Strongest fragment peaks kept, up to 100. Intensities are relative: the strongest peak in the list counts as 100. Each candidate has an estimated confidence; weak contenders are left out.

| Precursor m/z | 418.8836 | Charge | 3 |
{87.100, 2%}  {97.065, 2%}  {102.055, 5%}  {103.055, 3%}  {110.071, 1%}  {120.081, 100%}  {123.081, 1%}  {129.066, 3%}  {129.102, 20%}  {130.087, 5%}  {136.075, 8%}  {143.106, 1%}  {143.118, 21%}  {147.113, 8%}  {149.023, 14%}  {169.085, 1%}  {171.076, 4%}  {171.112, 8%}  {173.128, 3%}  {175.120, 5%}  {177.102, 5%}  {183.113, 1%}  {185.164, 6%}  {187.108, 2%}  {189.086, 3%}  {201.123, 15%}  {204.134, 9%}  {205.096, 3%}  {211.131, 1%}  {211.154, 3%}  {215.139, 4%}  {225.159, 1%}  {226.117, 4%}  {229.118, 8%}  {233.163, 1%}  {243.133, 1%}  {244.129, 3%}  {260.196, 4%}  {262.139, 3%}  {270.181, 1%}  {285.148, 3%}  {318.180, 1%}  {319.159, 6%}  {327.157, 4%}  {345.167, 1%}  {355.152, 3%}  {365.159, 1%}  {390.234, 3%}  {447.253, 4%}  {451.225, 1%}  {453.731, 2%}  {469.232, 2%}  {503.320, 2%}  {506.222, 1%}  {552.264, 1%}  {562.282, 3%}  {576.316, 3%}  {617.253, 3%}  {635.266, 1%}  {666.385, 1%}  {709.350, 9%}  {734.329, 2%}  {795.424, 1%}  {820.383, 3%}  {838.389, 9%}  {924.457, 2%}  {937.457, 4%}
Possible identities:
#1 FGIVEFDKN[+0.9840]GK [99%]
Monoisotopic mass: 1253.6292 Da | Bonds covered: 9 of 10 | Precursor neutral mass: 1253.629 Da
Assignments: imm(F) = 120.081; internal-GI-CO = 143.118; y1-H2O = 129.102; internal-VE-CO = 201.123; y7 = 838.389; y2 = 204.134; y6 = 709.350; internal-VE = 229.118; y1 = 147.113; internal-GI = 171.112; y3 = 319.159; a2 = 177.102; imm(E) = 102.055; y1-NH3 = 130.087; y8 = 937.457; y4 = 447.253; internal-DK = 244.129; y7-H2O = 820.383; y5 = 562.282; b2 = 205.096; y2-NH3 = 187.108; y8++ = 469.232; b3 = 318.180; internal-GIV = 270.181; internal-FDKN[+0.9840] = 506.222

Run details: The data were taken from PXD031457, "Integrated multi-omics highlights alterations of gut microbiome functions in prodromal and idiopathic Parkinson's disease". Sample details: organism: human gut metagenome; material: feces. The protease used was trypsin. What were the spectra measured on? Q Exactive HF.